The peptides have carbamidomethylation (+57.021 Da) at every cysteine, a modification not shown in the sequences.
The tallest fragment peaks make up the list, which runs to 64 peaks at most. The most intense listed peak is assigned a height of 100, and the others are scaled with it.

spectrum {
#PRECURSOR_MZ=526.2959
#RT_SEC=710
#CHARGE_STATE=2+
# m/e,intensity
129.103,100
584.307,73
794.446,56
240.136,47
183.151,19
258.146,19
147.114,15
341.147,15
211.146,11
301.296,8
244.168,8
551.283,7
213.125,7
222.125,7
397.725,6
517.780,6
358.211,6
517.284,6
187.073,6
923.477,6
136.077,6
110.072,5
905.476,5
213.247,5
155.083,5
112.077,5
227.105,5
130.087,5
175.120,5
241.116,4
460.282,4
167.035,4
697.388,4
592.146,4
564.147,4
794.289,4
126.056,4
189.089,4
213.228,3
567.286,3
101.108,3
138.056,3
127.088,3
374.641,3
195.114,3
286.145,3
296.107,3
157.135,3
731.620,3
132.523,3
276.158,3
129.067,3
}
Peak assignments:
m/z 101.108: a1
m/z 129.103: y1-H2O
m/z 130.087: y1-NH3
m/z 147.114: y1
m/z 183.151: int(PI-CO)
m/z 211.146: int(PI)
m/z 227.105: int(EP)
m/z 240.136: b2-H2O
m/z 241.116: b2-NH3
m/z 244.168: y2
m/z 258.146: b2
m/z 341.147: int(PEN)
m/z 358.211: y3
m/z 397.725: y7^2+
m/z 517.284: precursor-H2O^2+
m/z 517.780: precursor-NH3^2+
m/z 551.283: int(PIPEN)
m/z 567.286: y5-NH3
m/z 584.307: y5
m/z 697.388: y6
m/z 794.446: y7
m/z 905.476: b8
m/z 923.477: y8
Possible peptides:
1) KEPIPENPK (0.99)
Calculated monoisotopic mass: 1050.5710 Da
Protein: Fibronectin type III domain-containing protein 1 (FNDC1, Q4ZHG4)
Species: Homo sapiens
Order not shown by the fragments: P5-E6

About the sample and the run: Sample species: Homo sapiens. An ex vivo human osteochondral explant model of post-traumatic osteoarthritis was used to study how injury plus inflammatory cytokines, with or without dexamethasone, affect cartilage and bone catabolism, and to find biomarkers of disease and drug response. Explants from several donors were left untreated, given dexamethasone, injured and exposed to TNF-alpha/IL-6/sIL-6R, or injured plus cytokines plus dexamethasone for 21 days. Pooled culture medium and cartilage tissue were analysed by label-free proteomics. Experimental condition: material: explant culture medium; clinical group: normal (Collins grade 0-1); treatment: mechanical injury + TNF-alpha/IL-6/sIL-6R; dose: 60% strain impact; 25 ng/mL TNF-alpha + 50 ng/mL IL-6 + 250 ng/mL sIL-6R; time: pooled medium days 3-21; medium: low-glucose phenol red-free DMEM. Enzymatic digestion was performed using trypsin. Which instrument and fragmentation? Q Exactive HF-X and HCD.